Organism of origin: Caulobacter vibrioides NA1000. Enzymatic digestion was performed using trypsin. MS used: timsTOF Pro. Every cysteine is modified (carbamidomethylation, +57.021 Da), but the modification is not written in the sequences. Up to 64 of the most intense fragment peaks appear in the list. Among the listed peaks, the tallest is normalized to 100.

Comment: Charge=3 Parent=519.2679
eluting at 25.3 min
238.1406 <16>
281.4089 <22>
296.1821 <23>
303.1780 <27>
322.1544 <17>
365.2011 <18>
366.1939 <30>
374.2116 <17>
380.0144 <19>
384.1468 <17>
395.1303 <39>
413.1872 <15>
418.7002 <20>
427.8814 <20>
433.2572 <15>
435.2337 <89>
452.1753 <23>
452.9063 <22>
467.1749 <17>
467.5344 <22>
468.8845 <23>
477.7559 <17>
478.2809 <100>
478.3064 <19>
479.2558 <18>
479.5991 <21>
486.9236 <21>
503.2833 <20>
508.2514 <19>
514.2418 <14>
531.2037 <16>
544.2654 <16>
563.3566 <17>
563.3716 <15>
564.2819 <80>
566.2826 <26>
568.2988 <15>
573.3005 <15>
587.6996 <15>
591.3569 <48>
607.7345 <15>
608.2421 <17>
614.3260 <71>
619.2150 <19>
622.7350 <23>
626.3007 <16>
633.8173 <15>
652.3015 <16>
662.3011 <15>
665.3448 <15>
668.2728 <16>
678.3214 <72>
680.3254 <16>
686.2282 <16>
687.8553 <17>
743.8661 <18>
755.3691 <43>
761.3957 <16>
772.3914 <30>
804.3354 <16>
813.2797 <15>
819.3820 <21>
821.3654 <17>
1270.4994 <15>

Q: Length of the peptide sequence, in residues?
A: It contains 13 residues.

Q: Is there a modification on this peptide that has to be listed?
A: Yes, oxidation on M12.

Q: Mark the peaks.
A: y2 at 322.1544; y3 at 435.2337; y4 at 564.2819; y5 at 678.3214; y7++ at 418.7002; b4 at 478.2809; b5 at 591.3569; b5++ at 296.1821; y5-CH4SO at 614.3260; y7-CH4SO at 772.3914; y7-NH3 at 819.3820

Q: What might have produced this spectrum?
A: VHQILEGTNEIM[Oxidation]R, 99%

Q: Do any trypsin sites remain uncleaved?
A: No, none.

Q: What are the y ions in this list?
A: y2, y3, y4, y5 and y7.

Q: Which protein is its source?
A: Acyl-CoA dehydrogenase, short-chain specific (CCNA_01412, A0A0H3C6G8), residues 359 to 371.